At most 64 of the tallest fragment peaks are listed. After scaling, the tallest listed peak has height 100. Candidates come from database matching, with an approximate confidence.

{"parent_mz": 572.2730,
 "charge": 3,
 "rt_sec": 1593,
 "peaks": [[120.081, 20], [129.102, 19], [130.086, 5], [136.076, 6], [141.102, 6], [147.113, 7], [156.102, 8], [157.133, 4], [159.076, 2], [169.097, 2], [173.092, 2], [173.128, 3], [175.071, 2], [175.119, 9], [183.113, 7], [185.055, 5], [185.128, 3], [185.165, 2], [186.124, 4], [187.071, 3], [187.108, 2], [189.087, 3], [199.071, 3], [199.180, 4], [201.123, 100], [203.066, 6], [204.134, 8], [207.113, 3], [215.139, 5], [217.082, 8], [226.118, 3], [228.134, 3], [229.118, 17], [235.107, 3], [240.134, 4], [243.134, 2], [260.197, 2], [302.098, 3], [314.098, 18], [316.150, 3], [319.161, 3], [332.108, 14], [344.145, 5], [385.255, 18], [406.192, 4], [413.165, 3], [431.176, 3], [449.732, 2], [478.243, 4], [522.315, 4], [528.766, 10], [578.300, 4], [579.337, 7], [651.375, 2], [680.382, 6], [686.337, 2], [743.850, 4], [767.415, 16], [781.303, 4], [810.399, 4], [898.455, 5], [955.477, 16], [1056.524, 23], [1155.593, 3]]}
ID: DIDSEVTGMSTGHPIR
Confidence: high, 99%
Elemental formula: C70H115N21O27S
Precursor error: -1.2 ppm
Intensity explained: 67%
Species: Roseburia intestinalis
Measured neutral mass: 1713.797 Da
Order not fixed by the main ion series: D1-I2, P14-I15
Explained peaks:
- 201.123: a2
- 1056.524: y10
- 385.255: y3
- 314.098: internal DSE-H2O
- 229.118: b2
- 955.477: y9
- 767.415: y7
- 332.108: internal DSE
- 528.766: y10^2
- 175.119: y1
- 217.082: internal SE
- 579.337: y5
- 680.382: y6
- 203.066: internal DS
- 344.145: b3
- 185.055: internal DS-H2O
- 898.455: y8
- 578.300: y11^2
- 743.850: y14^2
- 478.243: y9^2
- 522.315: y4
- 1155.593: y11
- 199.071: internal SE-H2O
- 316.150: a3
- 431.176: b4
- 189.087: internal ST
- 413.165: b4-H2O
- 159.076: internal TG
- 175.071: internal DS-CO
- 449.732: y8^2
- 686.337: y13^2

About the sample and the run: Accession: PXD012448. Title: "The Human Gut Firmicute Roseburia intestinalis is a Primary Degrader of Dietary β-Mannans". Biological source: Roseburia intestinalis L1-82. Sample conditions: strain: L1-82; genome: PRJNA30005; medium: YCFA with 0.5% glucose; time: mid-exponential phase. Proteins were cut into peptides with trypsin. Mass spectrometer: Q Exactive. Fragmentation method: HCD.